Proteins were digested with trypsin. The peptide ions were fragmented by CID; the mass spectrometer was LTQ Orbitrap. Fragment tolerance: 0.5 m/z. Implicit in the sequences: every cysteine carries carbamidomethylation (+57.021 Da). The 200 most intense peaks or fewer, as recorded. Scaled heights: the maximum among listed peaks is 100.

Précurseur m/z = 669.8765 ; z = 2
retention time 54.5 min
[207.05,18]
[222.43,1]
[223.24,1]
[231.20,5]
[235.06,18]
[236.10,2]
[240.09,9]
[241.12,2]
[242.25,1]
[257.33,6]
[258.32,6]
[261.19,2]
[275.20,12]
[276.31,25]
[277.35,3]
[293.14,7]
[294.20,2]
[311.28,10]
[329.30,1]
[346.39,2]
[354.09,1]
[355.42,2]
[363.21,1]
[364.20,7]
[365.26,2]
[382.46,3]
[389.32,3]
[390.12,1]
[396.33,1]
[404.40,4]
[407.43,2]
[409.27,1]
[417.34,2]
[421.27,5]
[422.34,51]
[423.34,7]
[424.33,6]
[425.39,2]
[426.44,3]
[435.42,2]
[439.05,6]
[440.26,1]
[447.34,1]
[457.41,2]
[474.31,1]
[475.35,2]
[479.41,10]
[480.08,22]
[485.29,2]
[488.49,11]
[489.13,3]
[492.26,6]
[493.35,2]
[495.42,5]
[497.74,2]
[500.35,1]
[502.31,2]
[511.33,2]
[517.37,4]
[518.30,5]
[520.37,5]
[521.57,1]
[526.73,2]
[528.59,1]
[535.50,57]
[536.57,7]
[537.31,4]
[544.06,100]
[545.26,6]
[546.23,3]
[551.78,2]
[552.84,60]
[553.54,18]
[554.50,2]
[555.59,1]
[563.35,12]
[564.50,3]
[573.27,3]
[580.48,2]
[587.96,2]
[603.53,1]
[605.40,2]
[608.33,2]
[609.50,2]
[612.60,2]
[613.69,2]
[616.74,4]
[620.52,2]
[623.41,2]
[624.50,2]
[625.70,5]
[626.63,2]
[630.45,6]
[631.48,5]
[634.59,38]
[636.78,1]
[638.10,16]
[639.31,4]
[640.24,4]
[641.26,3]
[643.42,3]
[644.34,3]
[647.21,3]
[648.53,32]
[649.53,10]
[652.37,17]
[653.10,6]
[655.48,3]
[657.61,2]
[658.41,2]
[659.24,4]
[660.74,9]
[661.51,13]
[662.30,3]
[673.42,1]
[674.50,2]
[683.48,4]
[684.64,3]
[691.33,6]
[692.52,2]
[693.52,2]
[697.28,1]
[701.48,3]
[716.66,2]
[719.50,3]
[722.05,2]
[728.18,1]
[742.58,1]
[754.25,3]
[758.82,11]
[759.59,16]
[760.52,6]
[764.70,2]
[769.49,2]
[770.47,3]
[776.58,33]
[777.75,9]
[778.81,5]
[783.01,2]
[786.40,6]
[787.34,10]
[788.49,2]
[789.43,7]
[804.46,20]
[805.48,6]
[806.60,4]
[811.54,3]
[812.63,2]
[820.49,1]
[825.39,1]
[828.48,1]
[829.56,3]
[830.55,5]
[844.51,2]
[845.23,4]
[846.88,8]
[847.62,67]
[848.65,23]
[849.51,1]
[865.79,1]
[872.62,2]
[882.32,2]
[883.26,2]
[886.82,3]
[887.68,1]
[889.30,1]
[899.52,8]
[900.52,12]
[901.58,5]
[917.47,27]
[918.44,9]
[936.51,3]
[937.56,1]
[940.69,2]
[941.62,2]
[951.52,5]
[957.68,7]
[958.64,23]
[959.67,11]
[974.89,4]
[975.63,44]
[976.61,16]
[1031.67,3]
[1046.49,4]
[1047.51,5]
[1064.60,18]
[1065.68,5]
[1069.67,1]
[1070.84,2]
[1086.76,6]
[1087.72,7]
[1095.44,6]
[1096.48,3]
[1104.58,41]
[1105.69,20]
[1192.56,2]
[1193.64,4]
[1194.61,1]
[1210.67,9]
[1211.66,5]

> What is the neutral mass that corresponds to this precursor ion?
From (m/z − 1.00728) × 2 we get 1337.738 Da.

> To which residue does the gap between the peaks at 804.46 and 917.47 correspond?
The difference is 113.01, which corresponds to leucine or isoleucine (L/I), residue mass 113.08.

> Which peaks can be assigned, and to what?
[(275.20, "y2 +KK"), (422.34, "y3 +F"), (535.50, "y4 +I"), (648.53, "y5 +L"), (776.58, "y6 +Q"), (847.62, "y7 +A"), (975.63, "y8 +Q"), (488.49, "y8^2+"), (1104.58, "y9 +E"), (552.84, "y9^2+"), (634.59, "y10^2+ +Y"), (235.06, "b2 +AY"), (364.20, "b3 +E"), (492.26, "b4 +Q"), (563.35, "b5 +A"), (691.33, "b6 +Q"), (804.46, "b7 +L"), (917.47, "b8 +I"), (1064.60, "b9 +F"), (517.37, "y4-H2O"), (759.59, "y6-NH3"), (830.55, "y7-NH3"), (958.64, "y8-NH3"), (1086.76, "y9-H2O"), (1087.72, "y9-NH3"), (544.06, "y9-H2O^2+"), (786.40, "b7-H2O"), (787.34, "b7-NH3"), (899.52, "b8-H2O"), (900.52, "b8-NH3"), (207.05, "a2"), (660.74, "p-H2O^2+"), (365.26, "b3 isotope"), (423.34, "y3 isotope"), (493.35, "b4 isotope"), (536.57, "y4 isotope"), (564.50, "b5 isotope"), (649.53, "y5 isotope"), (692.52, "b6 isotope"), (760.52, "y6-NH3 isotope"), (777.75, "y6 isotope"), (788.49, "b7-NH3 isotope"), (805.48, "b7 isotope"), (848.65, "y7 isotope"), (901.58, "b8-NH3 isotope"), (918.44, "b8 isotope"), (959.67, "y8-NH3 isotope"), (976.61, "y8 isotope"), (1065.68, "b9 isotope"), (1105.69, "y9 isotope")]

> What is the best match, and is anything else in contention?
AYEQAQLIFKK
Estimated confidence: almost certain

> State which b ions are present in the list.
b2, b3, b4, b5, b6, b7, b8 and b9.

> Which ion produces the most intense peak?
The m/z 544.06 peak is y9-H2O^2+, meaning the last 9 residues (EQAQLIFKK), charge 2+ after loss of water.

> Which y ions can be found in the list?
y2, y3, y4, y5, y6, y7, y8, y9 and y10.